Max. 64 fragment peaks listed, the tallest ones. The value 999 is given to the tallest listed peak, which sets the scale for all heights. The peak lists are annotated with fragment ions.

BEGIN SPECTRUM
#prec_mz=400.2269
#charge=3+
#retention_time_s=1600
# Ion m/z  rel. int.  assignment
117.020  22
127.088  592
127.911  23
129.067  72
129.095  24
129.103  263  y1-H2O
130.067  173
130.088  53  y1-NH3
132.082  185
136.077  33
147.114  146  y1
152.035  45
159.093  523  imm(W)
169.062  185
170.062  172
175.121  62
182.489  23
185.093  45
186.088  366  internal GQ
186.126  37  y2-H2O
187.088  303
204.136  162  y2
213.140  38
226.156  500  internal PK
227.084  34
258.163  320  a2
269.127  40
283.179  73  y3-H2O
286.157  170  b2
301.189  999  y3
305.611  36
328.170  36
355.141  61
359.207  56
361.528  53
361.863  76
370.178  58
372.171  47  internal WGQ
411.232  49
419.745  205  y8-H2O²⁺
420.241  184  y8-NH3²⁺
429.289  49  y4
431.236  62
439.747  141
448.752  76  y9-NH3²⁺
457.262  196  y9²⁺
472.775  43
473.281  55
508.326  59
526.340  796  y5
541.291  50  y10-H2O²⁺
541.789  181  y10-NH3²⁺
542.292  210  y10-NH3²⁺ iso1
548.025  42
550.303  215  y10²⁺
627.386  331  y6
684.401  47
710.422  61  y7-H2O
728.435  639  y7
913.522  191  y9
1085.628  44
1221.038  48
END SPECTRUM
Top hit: VWGQTTPKPGK (prob. 0.99)
Mods: none
Elemental formula: C55H87N15O15
Precursor error: +6.9 ppm
Explained intensity: 70%
Cleavages seen: 9 of 10
Taxon: Homo sapiens
Order not fixed by the main ion series: G3-Q4

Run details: In terms of species, the sample is from Homo sapiens. Fragmentation: HCD.